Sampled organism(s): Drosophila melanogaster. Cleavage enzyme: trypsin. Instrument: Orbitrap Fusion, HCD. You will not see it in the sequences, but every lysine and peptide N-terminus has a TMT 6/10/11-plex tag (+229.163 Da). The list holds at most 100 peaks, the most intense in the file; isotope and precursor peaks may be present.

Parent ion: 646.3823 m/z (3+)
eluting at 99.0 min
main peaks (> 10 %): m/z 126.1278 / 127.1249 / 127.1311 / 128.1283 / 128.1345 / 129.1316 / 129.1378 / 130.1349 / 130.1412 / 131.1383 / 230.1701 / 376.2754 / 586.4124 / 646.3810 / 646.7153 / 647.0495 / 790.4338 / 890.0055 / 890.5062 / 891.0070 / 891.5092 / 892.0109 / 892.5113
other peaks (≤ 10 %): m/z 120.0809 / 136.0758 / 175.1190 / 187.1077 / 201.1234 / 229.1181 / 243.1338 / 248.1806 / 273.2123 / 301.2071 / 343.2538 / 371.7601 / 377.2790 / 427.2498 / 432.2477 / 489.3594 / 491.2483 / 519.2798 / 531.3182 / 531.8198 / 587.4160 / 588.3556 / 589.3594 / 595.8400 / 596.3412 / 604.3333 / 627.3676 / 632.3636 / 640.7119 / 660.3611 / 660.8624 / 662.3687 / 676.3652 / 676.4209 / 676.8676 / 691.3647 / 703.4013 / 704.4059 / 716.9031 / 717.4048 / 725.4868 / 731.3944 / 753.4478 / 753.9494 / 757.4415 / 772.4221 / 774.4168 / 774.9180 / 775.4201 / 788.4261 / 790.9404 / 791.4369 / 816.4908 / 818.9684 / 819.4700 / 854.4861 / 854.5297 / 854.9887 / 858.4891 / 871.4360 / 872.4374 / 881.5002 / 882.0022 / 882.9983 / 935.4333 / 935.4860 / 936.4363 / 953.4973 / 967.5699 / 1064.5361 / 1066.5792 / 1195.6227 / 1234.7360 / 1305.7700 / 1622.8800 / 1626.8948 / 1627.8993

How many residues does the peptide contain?
13 residues long.

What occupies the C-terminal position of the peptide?
The residue is lysine (K).

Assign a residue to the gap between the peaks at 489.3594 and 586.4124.
Observed difference: 97.0530. Matching residue: proline (P). Residue mass: 97.0528.

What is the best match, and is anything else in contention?
AMSLASYLERPLK
Posterior probability: 0.99
Other contenders: none in contention

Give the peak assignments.
126.1278 tag reporter, 127.1249 tag reporter, 127.1311 tag reporter, 128.1283 tag reporter, 128.1345 tag reporter, 129.1316 tag reporter, 129.1378 tag reporter, 130.1349 tag reporter, 130.1412 tag reporter, 131.1383 tag reporter, 136.0758 immonium Y, 230.1701 whole tag, 273.2123 a1, 301.2071 b1, 371.7601 y4^2, 376.2754 y1, 377.2790 y1+i, 432.2477 b2, 489.3594 y2, 519.2798 b3, 586.4124 y3, 587.4160 y3+i, 632.3636 b4, 640.7119 p-NH3^3, 646.3810 p^3, 646.7153 p^3+i, 647.0495 p^3+2i, 676.3652 b10^2, 676.8676 b10^2+i, 703.4013 b5, 704.4059 b5+i, 725.4868 y4-NH3, 753.4478 y11^2, 753.9494 y11^2+i, 772.4221 b6-H2O, 790.4338 b6, 791.4369 b6+i, 818.9684 y12^2, 819.4700 y12^2+i, 854.5297 y5-NH3, 935.4860 b7-H2O, 953.4973 b7, 1066.5792 b8, 1195.6227 b9, 1234.7360 y8, 1305.7700 y9